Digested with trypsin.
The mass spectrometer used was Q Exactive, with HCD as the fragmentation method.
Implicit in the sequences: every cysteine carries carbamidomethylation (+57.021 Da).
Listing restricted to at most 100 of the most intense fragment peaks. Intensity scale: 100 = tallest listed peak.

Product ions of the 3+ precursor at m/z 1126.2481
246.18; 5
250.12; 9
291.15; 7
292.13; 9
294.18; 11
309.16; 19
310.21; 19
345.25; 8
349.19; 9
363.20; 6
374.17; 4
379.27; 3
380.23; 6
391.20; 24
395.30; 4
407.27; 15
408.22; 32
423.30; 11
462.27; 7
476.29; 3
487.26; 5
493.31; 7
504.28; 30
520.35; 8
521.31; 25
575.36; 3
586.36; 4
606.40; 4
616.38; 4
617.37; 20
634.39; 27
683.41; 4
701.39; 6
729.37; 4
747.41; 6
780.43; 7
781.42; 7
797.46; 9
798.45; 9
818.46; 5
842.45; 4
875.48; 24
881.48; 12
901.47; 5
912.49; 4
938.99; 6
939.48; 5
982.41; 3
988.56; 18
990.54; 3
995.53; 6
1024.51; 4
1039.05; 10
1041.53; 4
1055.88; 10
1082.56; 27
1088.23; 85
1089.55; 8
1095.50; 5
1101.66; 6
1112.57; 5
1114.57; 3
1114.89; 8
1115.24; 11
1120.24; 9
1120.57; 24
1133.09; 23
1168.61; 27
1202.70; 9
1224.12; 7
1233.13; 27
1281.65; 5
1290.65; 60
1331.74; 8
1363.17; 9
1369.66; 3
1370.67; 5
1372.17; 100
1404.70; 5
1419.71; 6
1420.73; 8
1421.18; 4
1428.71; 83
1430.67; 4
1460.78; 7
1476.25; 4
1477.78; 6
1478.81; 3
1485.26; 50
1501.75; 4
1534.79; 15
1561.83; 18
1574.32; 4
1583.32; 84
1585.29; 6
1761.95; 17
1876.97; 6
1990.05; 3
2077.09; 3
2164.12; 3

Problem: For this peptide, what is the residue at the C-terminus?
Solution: Lysine (K).

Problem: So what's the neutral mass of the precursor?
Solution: Neutral mass = 3 × (m/z − 1.00728) = 3375.722 Da.

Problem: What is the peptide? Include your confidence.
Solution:
1. NPPVILYDEATSSLDSITEETILGAMRDVVK: high, 99%

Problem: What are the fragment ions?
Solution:
mz,ion
1372.17,y25++
1088.23,y30+++
1583.32,y29++
1428.71,y26++
1290.65,y24++
1485.26,y27++
408.22,b4
504.28,b5-NH3
1082.56,y20++
634.39,b6
1168.61,y22++
1233.13,y23++
521.31,b5
391.20,b4-NH3
875.48,y8
1120.57,prec-NH3+++
1133.09,y21++
617.37,b6-NH3
310.21,internal PVI
309.16,b3
1561.83,y14
988.56,y9
1761.95,y16
1534.79,y28++
407.27,internal PPVI
881.48,y16++
294.18,internal PPV
423.30,internal PVIL
1055.88,y29+++
1039.05,y19++
1120.24,prec-H2O+++
292.13,b3-NH3
797.46,b7
1202.70,y11
1363.17,y25-H2O++
1331.74,y12
345.25,y3
520.35,internal PPVIL
1224.12,y23-H2O++
781.42,y14++
291.15,b3-H2O
493.31,a5
780.43,b7-NH3
1460.78,y13
1101.66,y10
1876.97,y17
701.39,internal PVILYD
747.41,y6
380.23,a4
995.53,y18++
1419.71,y26-H2O++
938.99,y17++
818.46,y7
246.18,y2
1370.67,b13-H2O isotope
1112.57,b10
1281.65,y24-H2O++
1574.32,y29-H2O++
912.49,b8
1041.53,b9
606.40,a6
616.38,y5
1476.25,y27-H2O++
586.36,internal PVILY
1024.51,b9-NH3
683.41,internal PPVILY
1369.66,b13-H2O
1990.05,y18
2077.09,y19
2164.12,y20